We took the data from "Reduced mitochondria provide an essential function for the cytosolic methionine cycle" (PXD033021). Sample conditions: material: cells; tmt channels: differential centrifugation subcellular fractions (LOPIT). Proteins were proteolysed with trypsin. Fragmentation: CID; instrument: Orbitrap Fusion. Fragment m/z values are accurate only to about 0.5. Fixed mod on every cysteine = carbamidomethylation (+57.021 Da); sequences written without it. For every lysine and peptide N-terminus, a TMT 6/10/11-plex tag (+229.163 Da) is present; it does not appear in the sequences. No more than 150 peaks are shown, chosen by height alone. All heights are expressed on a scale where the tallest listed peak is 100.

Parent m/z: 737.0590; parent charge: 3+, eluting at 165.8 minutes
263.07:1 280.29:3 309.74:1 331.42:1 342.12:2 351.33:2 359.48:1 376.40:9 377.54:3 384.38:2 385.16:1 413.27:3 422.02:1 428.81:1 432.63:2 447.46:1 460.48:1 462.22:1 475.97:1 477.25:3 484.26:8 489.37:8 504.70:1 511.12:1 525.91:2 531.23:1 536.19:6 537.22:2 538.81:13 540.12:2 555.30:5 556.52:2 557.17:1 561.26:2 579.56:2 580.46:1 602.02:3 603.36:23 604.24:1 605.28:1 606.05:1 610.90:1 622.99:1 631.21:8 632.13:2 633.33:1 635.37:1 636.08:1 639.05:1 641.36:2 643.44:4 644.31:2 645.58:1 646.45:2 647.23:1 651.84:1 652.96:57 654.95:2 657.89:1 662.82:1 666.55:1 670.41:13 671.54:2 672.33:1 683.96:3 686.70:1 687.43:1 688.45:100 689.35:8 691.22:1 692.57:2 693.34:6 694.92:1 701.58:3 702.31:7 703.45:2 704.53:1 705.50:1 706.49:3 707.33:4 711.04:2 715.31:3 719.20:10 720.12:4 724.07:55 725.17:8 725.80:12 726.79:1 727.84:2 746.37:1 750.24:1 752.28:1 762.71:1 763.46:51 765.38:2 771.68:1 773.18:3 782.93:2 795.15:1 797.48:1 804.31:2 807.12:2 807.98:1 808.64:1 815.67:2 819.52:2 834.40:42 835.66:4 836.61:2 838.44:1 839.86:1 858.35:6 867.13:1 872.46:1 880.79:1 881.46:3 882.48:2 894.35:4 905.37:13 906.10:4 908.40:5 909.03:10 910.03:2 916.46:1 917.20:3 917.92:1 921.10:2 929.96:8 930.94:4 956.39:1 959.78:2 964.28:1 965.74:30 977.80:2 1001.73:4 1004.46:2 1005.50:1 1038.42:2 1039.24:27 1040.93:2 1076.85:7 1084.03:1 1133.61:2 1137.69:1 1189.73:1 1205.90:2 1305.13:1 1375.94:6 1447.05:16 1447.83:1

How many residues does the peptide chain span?
It has 19 residues.

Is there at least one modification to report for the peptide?
No, none.

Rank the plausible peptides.
TPELPPLVEVAAPDEAAFN
Estimated probability: 99%

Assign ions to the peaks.
280.29	y2+
351.33	y3+
538.81	b8++
603.36	b9++
652.96	b10++
670.41	b4+
671.54	b4+ isotope
688.45	b11++
724.07	b12++
763.46	y7+
834.40	y8+
905.37	y9+
929.96	b16++
965.74	b17++
977.80	b7+
1004.46	y10+
1005.50	y10+ isotope
1039.24	b18++
1076.85	b8+
1133.61	y11+
1375.94	b11+
1447.05	b12+

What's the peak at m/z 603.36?
For m/z 603.36, the assignment is b9++: the first 9 residues (TPELPPLVE), charge 2+.